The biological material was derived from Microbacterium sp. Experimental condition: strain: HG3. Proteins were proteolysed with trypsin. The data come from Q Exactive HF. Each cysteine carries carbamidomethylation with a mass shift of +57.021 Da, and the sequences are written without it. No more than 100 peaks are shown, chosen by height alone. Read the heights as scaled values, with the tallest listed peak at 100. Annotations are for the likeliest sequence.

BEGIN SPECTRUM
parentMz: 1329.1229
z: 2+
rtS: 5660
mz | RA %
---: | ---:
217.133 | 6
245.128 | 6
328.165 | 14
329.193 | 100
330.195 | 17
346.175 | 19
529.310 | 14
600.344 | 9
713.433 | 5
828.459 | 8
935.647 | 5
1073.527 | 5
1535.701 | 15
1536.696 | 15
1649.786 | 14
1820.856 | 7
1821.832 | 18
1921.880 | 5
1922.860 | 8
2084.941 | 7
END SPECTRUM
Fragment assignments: [(329.193, "y3 +PGR"), (529.310, "y5 +SI"), (600.344, "y6 +A"), (713.433, "y7 +I"), (828.459, "y8 +D"), (1535.701, "y14"), (1921.880, "y18"), (2084.941, "y19 +Y"), (217.133, "int PF-CO"), (245.128, "int PF"), (328.165, "int PFT-H2O"), (346.175, "int PFT"), (330.195, "y3 13C"), (1536.696, "y14 13C")]
Interpretation: GAVPFTYTGDLGQYDEDDIASIPGR (good, 90%)
Modified residues: none
Elemental formula: C117H173N29O42
Mass error: +0.7 ppm
Share of listed intensity explained: 81%
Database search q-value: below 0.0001
From protein: Argininosuccinate synthase (argG, A0ACD4B6H0)
Location: 35-59
Precursor neutral mass: 2656.231 Da
Order not shown by the fragments: G1-T6, T8-L11, G12-D17, S21-I22, P23-R25